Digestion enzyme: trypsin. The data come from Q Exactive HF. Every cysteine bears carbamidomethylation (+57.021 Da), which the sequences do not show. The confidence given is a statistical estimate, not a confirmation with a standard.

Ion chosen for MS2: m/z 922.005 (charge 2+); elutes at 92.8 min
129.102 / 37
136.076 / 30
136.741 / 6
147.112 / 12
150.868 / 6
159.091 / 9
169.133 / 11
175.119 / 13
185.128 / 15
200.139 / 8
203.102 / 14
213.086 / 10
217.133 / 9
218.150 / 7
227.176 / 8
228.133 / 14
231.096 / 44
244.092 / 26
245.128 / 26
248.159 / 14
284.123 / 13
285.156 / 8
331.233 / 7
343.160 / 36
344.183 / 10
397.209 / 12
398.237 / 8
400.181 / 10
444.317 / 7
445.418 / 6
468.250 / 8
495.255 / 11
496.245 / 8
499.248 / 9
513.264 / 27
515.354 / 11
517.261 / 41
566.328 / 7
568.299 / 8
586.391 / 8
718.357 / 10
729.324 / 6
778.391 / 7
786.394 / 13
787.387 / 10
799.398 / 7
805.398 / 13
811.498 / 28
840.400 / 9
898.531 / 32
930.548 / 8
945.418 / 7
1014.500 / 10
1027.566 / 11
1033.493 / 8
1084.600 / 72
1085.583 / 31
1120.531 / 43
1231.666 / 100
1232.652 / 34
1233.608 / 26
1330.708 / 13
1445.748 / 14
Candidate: IGVQDVFGESGPAAALLAK (prob. 99%)
Theoretical neutral mass: 1841.9887 Da
Backbone bonds with an ion: 13 of 18
Order not fixed by the main ion series: I1-Q4, G11-A13
Peaks accounted for:
* 1231.666 = y(13)
* 1084.600 = y(12)
* 129.102 = y(1)-H2O
* 343.160 = int VQD
* 898.531 = y(10)
* 811.498 = y(9)
* 513.264 = b(5)
* 1445.748 = y(15)
* 147.112 = y(1)
* 515.354 = y(5)
* 495.255 = b(5)-H2O
* 1027.566 = y(11)
* 400.181 = int GVQD
* 398.237 = b(4)
* 200.139 = y(2)-H2O
* 285.156 = int GVQ
* 496.245 = b(5)-NH3
* 586.391 = y(6)
* 799.398 = b(8)-NH3
* 218.150 = y(2)
* 331.233 = y(3)
* 444.317 = y(4)